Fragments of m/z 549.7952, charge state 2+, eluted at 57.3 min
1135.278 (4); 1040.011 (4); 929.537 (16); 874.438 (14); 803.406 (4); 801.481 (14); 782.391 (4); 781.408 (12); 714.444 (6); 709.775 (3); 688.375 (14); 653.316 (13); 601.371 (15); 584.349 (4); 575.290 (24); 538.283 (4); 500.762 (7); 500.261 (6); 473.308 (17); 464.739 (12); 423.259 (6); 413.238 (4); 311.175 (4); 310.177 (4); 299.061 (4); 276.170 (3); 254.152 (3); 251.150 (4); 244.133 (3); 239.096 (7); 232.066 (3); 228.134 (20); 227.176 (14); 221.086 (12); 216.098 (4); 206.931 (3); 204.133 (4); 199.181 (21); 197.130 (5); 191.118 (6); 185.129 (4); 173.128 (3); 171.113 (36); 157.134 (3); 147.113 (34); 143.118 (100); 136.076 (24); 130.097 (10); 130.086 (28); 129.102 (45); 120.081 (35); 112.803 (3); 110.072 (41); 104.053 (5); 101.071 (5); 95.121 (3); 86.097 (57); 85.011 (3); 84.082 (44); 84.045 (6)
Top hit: VAFKDDLYK
Confidence: 99%
Mods: none; Formula: C52H79N11O15; Calculated monoisotopic mass: 1097.5757 Da; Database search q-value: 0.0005; Protein match: Endolytic peptidoglycan transglycosylase RlpA (rlpA, O26091); Species: Helicobacter pylori
Annotated peaks:
y1 +K 147.113
y2 +Y 310.177
y3 +L 423.259
y4 +D 538.283
y5 +D 653.316
y6 +K 781.408
y7²⁺ +F 464.739
y8²⁺ +A 500.261
b2 +VA 171.113
y1-H2O 129.102
y1-NH3 130.086
a2 143.118
FK internal 276.170
imm(K-NH3) 84.082
imm(L/I) 86.097
imm(F) 120.081
imm(Y) 136.076
y8²⁺ isotope 500.762

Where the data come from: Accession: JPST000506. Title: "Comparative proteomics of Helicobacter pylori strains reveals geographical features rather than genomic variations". Sample conditions: organism: Helicobacter pylori. The proteins were cleaved with trypsin.